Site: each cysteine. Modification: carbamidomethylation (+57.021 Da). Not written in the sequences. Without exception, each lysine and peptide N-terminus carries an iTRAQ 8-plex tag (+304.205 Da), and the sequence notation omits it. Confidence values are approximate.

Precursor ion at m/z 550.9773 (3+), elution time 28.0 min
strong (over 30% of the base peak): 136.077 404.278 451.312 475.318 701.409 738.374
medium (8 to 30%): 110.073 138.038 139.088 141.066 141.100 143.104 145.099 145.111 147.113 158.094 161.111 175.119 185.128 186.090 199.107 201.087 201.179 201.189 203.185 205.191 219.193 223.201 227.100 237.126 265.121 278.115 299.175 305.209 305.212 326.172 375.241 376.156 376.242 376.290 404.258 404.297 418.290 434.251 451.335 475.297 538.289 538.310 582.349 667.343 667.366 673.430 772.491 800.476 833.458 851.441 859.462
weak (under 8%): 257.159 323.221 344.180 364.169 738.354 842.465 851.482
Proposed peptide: VAPEVIAEYTVR
Match confidence: very high, 99%
Elemental formula: C68[13C]7H123N18[15N]O22
Monoisotopic mass: 1649.9295 Da
Share of listed intensity explained: 44%
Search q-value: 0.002
Organism: Arachis hypogaea
Observed mass: 1649.910 Da
Stretches of unproven order: P3-E4, T10-V11
Marked peaks:
136.077,imm(Y)
701.409,b(4)
475.318,b(2)
404.278,b(1)
738.374,y(6)
305.212,intact tag
158.094,y(1)-NH3
175.119,y(1)
326.172,int PEV
667.343,y(5)
538.289,y(4)
800.476,b(5)
833.458,y(7)-H2O
376.290,a(1)
375.241,y(3)
257.159,y(2)-NH3

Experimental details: Organism of origin: Arachis hypogaea. Recorded for this sample: run type: fraction series; material: shell; extract: high-pH reversed-phase peptide fraction; itraq channels: mixed treatment conditions. Cleaved with trypsin. Acquisition instrument: TripleTOF 5600.